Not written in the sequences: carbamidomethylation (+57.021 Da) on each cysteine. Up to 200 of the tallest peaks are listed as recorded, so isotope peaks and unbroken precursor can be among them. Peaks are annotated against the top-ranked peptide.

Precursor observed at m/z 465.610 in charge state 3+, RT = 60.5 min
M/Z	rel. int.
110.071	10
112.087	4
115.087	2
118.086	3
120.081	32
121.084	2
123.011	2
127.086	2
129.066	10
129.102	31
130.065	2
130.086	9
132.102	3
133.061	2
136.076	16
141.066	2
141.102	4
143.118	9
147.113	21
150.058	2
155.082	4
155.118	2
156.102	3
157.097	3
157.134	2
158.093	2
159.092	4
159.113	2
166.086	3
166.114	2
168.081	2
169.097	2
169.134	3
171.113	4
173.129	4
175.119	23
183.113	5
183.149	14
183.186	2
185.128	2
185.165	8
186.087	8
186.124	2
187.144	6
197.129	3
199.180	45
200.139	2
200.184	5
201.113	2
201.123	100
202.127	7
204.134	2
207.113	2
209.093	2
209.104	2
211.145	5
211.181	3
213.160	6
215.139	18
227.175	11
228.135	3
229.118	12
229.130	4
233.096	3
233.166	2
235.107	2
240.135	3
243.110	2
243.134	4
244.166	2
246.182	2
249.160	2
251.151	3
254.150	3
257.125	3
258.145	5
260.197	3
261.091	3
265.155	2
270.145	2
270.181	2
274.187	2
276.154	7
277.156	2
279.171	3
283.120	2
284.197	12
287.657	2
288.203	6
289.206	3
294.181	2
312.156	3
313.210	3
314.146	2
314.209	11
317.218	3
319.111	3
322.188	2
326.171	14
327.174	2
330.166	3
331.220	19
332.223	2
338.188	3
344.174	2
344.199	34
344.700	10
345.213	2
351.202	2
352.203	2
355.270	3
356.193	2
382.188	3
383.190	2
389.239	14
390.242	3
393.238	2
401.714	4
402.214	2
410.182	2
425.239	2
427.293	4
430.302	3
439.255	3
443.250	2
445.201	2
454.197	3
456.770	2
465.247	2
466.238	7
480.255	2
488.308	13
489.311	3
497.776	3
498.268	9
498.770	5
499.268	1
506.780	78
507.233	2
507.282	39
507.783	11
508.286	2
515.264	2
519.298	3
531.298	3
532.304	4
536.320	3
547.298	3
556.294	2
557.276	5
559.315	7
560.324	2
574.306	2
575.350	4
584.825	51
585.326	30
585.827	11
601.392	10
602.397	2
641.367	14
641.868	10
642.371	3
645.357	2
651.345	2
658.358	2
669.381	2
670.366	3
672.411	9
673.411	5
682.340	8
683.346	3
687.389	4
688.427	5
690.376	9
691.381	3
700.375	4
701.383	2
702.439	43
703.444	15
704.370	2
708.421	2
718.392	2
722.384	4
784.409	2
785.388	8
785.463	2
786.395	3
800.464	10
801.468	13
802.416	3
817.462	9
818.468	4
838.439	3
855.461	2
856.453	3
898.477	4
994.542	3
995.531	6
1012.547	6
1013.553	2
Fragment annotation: 112.087: immonium R-NH3, 158.093: y1-NH3, 166.114: y2++, 175.119: y1, 199.180: a2, 200.184: a2 13C, 227.175: b2, 254.150: int GVP, 270.181: int IGV, 284.197: b3, 287.657: y5++, 313.210: y2-H2O, 326.171: int PID, 327.174: int PID 13C, 331.220: y2, 332.223: y2 13C, 344.199: y6++, 344.700: y6++ 13C, 401.714: y7++, 402.214: y7++ 13C, 425.239: int VPID, 439.255: int PIDL, 497.776: y9-H2O++, 498.268: y9-NH3++, 498.770: y9-NH3++ 13C, 499.268: y9-NH3++ 13C2, 506.780: y9++, 507.282: y9++ 13C, 507.783: y9++ 13C2, 508.286: y9++ 13C3, 556.294: y5-H2O, 557.276: y5-NH3, 574.306: y5, 584.825: y11++, 585.326: y11++ 13C, 585.827: y11++ 13C2, 641.367: y12++, 641.868: y12++ 13C, 642.371: y12++ 13C2, 669.381: y6-H2O, 670.366: y6-NH3, 687.389: y6, 784.409: y7-H2O, 785.388: y7-NH3, 786.395: y7-NH3 13C, 802.416: y7, 898.477: y8-NH3, 994.542: y9-H2O, 995.531: y9-NH3, 1012.547: y9, 1013.553: y9 13C
Rank 1: IIGVPIDLGADRR
Probability: 99%
Lower-ranked matches: n/a
Mods: none | Backbone bonds with an ion: 9 of 12 | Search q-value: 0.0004 | Observed mass: 1393.808 Da | Residues whose order the peaks leave open: P5-I6, G9-D11

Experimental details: Protease for the digest: trypsin. Spectra from Orbitrap Exploris 480, fragmentation method HCD.